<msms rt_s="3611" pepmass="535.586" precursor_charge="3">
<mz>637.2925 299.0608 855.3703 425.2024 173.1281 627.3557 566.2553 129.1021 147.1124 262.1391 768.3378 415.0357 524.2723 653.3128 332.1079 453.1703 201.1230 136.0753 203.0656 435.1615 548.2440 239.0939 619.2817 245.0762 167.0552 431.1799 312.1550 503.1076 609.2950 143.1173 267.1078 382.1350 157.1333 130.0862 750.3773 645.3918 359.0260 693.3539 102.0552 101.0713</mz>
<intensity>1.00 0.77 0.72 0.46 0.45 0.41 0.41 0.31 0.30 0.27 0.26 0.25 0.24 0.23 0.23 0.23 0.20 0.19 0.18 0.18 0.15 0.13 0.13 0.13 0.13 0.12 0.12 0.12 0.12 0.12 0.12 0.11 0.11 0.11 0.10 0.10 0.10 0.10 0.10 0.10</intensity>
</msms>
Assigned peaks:
ion	m/z
y1 +K	147.11
y2 +D	262.14
y3 +Y	425.20
y4 +V	524.27
y5 +E	653.31
y6 +D	768.34
y7 +S	855.37
b2 +EH	267.11
b3 +D	382.14
b4 +A	453.17
b5 +L	566.26
b6 +A	637.29
b7 +I	750.38
y1-H2O	129.10
y1-NH3	130.09
b4-H2O	435.16
b5-H2O	548.24
b6-H2O	619.28
a1	102.06
a6	609.30
int(IS-CO)	173.13
int(IS)	201.12
int(SD)	203.07
int(DE)	245.08
int(SDE)	332.11
imm Y	136.08
Candidate peptides:
1. EHDALAISDEVYDK (prob. 99%)
Modified residues: none
Explained intensity: 72%
Cleavages seen: 12 of 13
Measured neutral mass: 1603.736 Da
Order not fixed by the main ion series: E1-H2

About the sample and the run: The sample was obtained from Marchantia polymorpha. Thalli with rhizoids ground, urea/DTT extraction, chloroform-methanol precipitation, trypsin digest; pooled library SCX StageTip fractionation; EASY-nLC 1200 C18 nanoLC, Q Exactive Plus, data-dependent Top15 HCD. Sample details: run type: fraction series; material: thallus with rhizoids; pooled conditions: Tak-1, Tak-2, Mpfer-1, Mpmri-1; extract: strong cation exchange fractionation; fraction: SCX fraction 5. Cleaved with trypsin. The mass spectrometer used was Q Exactive Plus, with HCD as the fragmentation method.